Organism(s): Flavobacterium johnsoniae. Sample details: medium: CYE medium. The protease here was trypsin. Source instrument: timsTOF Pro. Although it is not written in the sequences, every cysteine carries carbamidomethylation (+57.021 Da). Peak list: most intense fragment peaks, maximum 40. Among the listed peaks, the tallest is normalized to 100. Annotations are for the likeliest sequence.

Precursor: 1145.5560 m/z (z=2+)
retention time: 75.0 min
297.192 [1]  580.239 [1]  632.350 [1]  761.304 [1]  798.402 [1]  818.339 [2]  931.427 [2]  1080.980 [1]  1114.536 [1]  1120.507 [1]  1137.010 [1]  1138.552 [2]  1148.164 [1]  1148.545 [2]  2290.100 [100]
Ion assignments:
b6 632.350
y6 761.304
y7 818.339
y8 931.427
b11-NH3 1114.536
precursor 2290.100
Best match: GIINFSNSINADIIGMCTHGR (60%)
Precursor neutral mass: 2289.097 Da